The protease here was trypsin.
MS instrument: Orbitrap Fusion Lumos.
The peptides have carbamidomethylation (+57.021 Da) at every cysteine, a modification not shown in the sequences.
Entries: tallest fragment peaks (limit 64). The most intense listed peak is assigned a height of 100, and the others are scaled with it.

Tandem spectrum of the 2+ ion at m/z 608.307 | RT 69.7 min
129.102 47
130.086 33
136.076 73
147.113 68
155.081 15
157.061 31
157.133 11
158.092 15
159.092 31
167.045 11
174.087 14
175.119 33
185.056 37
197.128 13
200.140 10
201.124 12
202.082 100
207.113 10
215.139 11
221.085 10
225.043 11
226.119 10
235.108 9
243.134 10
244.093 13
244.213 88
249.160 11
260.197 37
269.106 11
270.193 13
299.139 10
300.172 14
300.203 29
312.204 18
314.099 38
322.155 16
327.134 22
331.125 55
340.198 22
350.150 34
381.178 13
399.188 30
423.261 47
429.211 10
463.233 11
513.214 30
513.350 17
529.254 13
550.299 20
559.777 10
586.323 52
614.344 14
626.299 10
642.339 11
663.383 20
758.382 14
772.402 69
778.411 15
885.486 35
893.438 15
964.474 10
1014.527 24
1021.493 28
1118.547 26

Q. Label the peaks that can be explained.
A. y1 at 147.113, y2 at 260.197, y3 at 423.261, y4 at 586.323, y5 at 772.402, y6 at 885.486, y7 at 1014.527, b2 at 202.082, b3 at 331.125, y1-18 at 129.102, y1-17 at 130.086, b2-17 at 185.056, b3-17 at 314.099, a2 at 174.087, internal-EL-28 at 215.139, internal-EL at 243.134, internal-NE at 244.093, internal-YY-28 at 299.139, internal-LW at 300.172, internal-WY-28 at 322.155, internal-YY at 327.134, internal-WY at 350.150, internal-ELW at 429.211, internal-LWY at 463.233, internal-WYY at 513.214, internal-LWYY at 626.299, imm Y at 136.076, imm W at 159.092

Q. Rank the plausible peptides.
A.
  SNELWYYIK	99%

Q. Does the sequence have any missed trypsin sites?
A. None were missed.